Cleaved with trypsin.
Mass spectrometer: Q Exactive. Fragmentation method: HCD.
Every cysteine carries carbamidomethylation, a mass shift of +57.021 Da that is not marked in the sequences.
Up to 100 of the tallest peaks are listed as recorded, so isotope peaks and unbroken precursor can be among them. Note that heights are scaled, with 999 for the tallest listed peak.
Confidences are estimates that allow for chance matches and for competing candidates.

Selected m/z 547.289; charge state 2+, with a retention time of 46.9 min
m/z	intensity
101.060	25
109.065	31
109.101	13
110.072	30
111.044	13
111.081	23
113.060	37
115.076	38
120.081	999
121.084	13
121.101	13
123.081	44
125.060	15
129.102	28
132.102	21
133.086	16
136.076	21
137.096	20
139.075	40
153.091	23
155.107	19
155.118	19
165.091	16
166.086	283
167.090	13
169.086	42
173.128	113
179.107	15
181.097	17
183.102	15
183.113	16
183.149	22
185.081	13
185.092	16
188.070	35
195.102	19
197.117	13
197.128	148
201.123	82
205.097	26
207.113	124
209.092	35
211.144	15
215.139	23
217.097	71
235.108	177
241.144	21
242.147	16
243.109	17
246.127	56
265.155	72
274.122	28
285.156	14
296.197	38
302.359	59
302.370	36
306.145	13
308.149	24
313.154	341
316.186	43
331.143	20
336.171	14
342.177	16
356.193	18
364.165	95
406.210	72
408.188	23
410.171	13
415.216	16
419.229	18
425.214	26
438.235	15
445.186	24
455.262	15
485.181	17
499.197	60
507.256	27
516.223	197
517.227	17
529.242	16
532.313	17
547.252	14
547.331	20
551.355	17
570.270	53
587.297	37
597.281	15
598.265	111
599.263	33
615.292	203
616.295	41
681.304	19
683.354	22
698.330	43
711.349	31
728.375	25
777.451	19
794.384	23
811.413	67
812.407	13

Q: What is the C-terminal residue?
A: Phenylalanine [F].

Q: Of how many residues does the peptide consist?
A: Residues: 10.

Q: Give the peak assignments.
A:
- imm. F, 120.081
- imm. F iso1, 121.084
- y1, 166.086
- y1 iso1, 167.090
- int TV-CO, 173.128
- int TV-H2O, 183.113
- int IT-H2O, 197.128
- int TV, 201.123
- int IT, 215.139
- int GNA, 243.109
- a2, 246.127
- y2, 265.155
- b2, 274.122
- int LGN, 285.156
- b3, 331.143
- int GNAV, 342.177
- int LGNA, 356.193
- b4, 445.186
- b5-NH3, 499.197
- b5, 516.223
- b5 iso1, 517.227
- a6, 587.297
- b6-H2O, 597.281
- b6-NH3, 598.265
- b6, 615.292
- b6 iso1, 616.295
- b7-NH3, 711.349
- b7, 728.375
- b8-H2O, 811.413

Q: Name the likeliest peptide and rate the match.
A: CLGNAVITVF
Confidence: 99%

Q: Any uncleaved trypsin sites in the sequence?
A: Missed sites: 0.

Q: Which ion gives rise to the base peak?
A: At m/z 120.081 the ion is imm. F, which denotes the immonium ion of phenylalanine.

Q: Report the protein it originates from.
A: Lpg2327 family Dot/Icm T4SS effector (JBJ86_05630, A0AAN5PIP4), residues 251 to 260; number of other genes with the same peptide: 3.